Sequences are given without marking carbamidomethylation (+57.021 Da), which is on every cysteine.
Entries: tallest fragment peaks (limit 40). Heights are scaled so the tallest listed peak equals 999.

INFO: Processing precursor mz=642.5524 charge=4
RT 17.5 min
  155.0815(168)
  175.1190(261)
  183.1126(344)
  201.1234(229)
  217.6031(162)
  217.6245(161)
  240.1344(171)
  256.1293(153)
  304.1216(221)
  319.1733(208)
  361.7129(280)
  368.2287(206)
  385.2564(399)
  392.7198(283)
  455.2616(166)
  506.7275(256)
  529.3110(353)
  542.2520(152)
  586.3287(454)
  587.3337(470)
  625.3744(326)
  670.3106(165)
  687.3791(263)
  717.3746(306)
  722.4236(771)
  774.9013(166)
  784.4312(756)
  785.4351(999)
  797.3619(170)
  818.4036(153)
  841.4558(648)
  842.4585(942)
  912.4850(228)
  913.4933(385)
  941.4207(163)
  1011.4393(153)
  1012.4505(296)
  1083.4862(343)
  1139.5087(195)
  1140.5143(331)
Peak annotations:
- y5, 455.2616
- y7, 625.3744
- y8, 722.4236
- y8^2, 361.7129
- y15^2, 717.3746
- y16^2, 774.9013
- y17^2, 818.4036
- b6-H2O, 670.3106
- a2, 201.1234
Match: EVEKSDEDSDGDRPQASPGLGPGPK
Certainty: 90%
Other possibilities: none
Molecular formula: C105H167N31O44
Share of listed intensity explained: 20%
Backbone bonds with an ion: 6 of 24
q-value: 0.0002
Measured neutral mass: 2566.180 Da
Order not shown by the fragments: E1-D8, G11-S17, G19-L20, G21-K25

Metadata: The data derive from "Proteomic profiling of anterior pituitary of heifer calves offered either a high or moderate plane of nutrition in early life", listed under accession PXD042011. Sample species: Bos taurus. Recorded for this sample: material: anterior pituitary; time: 21 weeks of age. Digestion protease: trypsin. Measured on Q Exactive HF (HCD).